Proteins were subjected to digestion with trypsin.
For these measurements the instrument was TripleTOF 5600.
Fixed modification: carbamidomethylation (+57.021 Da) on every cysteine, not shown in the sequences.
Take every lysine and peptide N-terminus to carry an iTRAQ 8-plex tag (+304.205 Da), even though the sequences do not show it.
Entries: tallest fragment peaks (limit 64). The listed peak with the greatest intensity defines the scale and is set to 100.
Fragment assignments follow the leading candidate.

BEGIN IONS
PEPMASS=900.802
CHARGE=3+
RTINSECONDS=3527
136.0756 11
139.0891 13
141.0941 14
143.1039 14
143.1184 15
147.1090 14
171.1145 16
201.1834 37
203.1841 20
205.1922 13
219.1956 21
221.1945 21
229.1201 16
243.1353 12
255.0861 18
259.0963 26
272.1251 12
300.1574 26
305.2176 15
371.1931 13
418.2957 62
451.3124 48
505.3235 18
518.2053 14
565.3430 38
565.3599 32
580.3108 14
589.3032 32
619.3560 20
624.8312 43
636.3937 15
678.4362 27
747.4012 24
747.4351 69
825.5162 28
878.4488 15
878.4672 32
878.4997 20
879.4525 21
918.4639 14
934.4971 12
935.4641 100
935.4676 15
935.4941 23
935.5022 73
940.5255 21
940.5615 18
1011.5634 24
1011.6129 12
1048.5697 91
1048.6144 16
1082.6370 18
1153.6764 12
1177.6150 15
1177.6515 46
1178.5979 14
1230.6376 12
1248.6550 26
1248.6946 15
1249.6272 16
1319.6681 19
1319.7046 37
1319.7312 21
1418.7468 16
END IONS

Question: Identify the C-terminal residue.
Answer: Lysine, written K.

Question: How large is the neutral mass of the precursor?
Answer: It comes to 2699.384 Da, via (m/z − 1.00728) × 3.

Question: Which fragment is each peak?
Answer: y1 451.3124, y2 565.3599, y3 678.4362, y4 825.5162, y5 940.5255, y6 1011.5634, y7 1082.6370, y8 1153.6764, b1 418.2957, b2 505.3235, b3 619.3560, b4 747.4351, b5 878.4672, b6 935.4941, b7 1048.5697, b8 1177.6150, b9 1248.6550, b10 1319.7046, b11 1418.7468, b6-NH3 918.4639, b9-H2O 1230.6376, GL-CO internal 143.1184, GL internal 171.1145, VE internal 229.1201, LE internal 243.1353, EAA internal 272.1251, GLE internal 300.1574, GLEA internal 371.1931

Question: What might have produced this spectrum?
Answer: LSNQMGLEAAVEAAADFLNK
Confidence: 99%
Next best: none

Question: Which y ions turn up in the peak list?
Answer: y1, y2, y3, y4, y5, y6, y7 and y8.

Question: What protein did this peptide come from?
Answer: pyruvate decarboxylase (Ahy_A02g006660, A0A445EAD5), residues 231 to 250 (other genes whose proteins hold it: 1).

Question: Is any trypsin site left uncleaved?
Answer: It has none.